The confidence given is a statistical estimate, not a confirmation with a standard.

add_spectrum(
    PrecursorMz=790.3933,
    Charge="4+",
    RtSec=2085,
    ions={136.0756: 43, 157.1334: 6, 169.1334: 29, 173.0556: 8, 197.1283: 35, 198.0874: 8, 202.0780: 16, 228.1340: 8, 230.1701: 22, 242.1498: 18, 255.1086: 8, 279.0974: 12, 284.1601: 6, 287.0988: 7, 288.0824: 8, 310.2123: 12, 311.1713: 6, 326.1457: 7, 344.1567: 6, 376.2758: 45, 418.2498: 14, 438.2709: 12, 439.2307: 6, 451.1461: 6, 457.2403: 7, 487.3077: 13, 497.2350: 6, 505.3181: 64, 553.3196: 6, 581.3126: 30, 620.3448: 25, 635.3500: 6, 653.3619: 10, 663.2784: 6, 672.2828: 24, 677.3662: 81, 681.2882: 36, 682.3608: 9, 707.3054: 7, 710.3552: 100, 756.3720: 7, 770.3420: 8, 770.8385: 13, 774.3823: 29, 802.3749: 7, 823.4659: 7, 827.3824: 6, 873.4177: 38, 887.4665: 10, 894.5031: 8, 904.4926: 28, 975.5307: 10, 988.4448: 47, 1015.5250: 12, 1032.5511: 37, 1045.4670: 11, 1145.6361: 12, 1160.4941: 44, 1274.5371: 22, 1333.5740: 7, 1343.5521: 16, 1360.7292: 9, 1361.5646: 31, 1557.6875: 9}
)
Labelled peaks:
y1+: 376.2758
y2+: 505.3181
y3+: 620.3448
y4+: 677.3662
y6+: 904.4926
y7+: 975.5307
y8+: 1032.5511
y9+: 1145.6361
y12+: 1360.7292
b2+: 418.2498
b3+: 581.3126
b4+: 710.3552
b5+: 873.4177
b6+: 988.4448
b7+: 1045.4670
b8+: 1160.4941
b9+: 1274.5371
b10+: 1361.5646
b12+: 1557.6875
y2-H2O+: 487.3077
y5-NH3+: 774.3823
y6-NH3+: 887.4665
y8-NH3+: 1015.5250
b10-H2O+: 1343.5521
a3+: 553.3196
a4+: 682.3608
a10+: 1333.5740
int(PV-CO): 169.1334
int(DG): 173.0556
int(PV): 197.1283
int(LN): 228.1340
int(IQ): 242.1498
int(YD): 279.0974
int(SPV): 284.1601
int(GDN): 287.0988
int(DGD): 288.0824
int(PVI): 310.2123
int(QGSA): 344.1567
int(PVIQ): 438.2709
int(YDGD): 451.1461
imm. Y: 136.0756
whole tag: 230.1701
ID: [TMT6plex]-STYEYDGDNSPVIQGSALGALNGDEK[TMT6plex]
P(correct): 99%
Could also be: n/a
Elemental formula: C130[13C]8H214N32[15N]2O50; Precursor mass error: -0.5 ppm; Cleavages seen: 19 of 25; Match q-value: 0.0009; From protein: Elongation factor Tu (tuf, A0A0N0ZV85); Order not fixed by the main ion series: S1-T2, P11-V12, I13-Q14, G15-A17, L21-N22

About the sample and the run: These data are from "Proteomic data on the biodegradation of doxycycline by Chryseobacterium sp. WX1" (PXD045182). The material is from Chryseobacterium sp. P567. Sample conditions: strain: WX1; material: cells; time: 24 h; medium: doxycycline degradation medium. The protease used was trypsin. Measured on Orbitrap Exploris 480 (HCD).